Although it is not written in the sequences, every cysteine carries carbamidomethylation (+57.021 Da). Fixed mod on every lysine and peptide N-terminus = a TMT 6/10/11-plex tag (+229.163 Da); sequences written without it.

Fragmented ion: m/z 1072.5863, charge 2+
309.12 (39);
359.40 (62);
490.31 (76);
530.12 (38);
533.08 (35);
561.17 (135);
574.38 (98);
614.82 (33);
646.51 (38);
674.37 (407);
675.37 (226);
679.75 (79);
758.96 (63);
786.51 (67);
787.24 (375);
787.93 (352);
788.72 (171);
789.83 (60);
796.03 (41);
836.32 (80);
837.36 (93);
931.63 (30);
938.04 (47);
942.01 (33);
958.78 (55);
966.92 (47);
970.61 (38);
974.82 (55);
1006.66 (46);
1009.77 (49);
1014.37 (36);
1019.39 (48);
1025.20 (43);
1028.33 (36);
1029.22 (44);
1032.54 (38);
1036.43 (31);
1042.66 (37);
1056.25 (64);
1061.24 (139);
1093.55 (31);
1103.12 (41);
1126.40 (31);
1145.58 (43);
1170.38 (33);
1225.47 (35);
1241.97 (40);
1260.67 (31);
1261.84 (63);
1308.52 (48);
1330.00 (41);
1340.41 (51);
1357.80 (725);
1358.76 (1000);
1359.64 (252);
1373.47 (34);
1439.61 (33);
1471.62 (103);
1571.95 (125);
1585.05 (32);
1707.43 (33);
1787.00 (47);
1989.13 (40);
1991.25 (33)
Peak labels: {"y5": 574.38, "y7": 836.32, "y11": 1260.67, "y12": 1357.80, "b1": 359.40, "b2": 490.31, "b3": 561.17, "b4": 674.37, "b5": 787.24, "y9-H2O": 1032.54, "y10-H2O": 1145.58, "a4": 646.51, "b4 13C": 675.37}
Proposed peptide: EMALLPPIVDFDQASIR
Match confidence: very high, 99%
Chemical formula: C94[13C]4H159N22[15N]O28S
Theoretical neutral mass: 2143.1550 Da
Precursor mass error: +1.4 ppm
Intensity explained: 36%
Source protein: U3 small nucleolar RNA-associated protein 21 (PAPYR_10225, A0ABQ8U6E8)
Neutral mass: 2143.158 Da
Order not shown by the fragments: P7-D10, F11-D12, Q13-R17

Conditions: Sample species: Paratrimastix pyriformis. Experimental condition: material: cells; tmt channels: differential centrifugation subcellular fractions (LOPIT). The digest was prepared with trypsin. Which instrument and fragmentation? Orbitrap Fusion and CID. Fragments were measured at unit resolution, so match them within 0.5 m/z.